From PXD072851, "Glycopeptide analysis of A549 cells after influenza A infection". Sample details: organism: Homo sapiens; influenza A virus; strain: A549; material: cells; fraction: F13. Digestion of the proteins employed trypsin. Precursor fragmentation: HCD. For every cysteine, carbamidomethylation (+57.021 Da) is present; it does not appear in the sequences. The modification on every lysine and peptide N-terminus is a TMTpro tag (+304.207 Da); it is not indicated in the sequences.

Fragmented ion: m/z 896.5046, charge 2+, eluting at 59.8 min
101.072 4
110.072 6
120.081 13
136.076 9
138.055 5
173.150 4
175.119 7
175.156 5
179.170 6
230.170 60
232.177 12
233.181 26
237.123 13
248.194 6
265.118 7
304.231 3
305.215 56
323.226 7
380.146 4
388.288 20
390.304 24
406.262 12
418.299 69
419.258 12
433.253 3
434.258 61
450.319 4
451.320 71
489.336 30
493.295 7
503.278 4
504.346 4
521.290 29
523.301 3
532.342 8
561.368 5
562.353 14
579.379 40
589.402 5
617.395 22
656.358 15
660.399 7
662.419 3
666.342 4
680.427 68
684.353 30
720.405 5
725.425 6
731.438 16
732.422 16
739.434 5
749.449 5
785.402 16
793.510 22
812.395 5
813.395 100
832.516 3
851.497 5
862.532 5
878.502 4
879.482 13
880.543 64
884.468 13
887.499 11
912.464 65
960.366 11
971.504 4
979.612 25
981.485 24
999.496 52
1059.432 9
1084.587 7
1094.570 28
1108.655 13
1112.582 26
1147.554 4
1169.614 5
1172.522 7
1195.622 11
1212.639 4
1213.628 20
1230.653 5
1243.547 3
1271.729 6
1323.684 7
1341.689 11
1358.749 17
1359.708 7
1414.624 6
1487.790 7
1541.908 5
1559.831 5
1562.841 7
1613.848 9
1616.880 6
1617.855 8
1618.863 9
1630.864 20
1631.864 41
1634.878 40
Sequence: ESYEVSLTQK, 0.99
Modifications: only the fixed ones
Formula: C67[13C]14H132N14[15N]4O26
Monoisotopic mass: 1790.9911 Da
Error: +2.0 ppm
Bond coverage: 9 of 9
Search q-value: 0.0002
Source protein: OCIA domain-containing protein 1 (OCIAD1, Q9NX40)
Location: 208-217
Organism: Homo sapiens
Peak assignments: immonium Q (101.072), immonium Y (136.076), cleaved tag (305.215), internal SYE (380.146), a1 (406.262), b1 (434.258), y1 (451.320), a2 (493.295), b2-H2O (503.278), b2 (521.290), y2-H2O (561.368), y2-NH3 (562.353), y2 (579.379), a3 (656.358), y3-H2O (662.419), b3-H2O (666.342), y3 (680.427), b3 (684.353), a4 (785.402), y4 (793.510), b4 (813.395), y5-H2O (862.532), y5 (880.543), a5 (884.468), prec-H2O++ (887.499), b5 (912.464), a6 (971.504), y6 (979.612), b6-H2O (981.485), b6 (999.496), a7 (1084.587), b7-H2O (1094.570), y7 (1108.655), b7 (1112.582), b8-H2O (1195.622), b8 (1213.628), y8 (1271.729), b9-H2O (1323.684), b9 (1341.689), y9 (1358.749)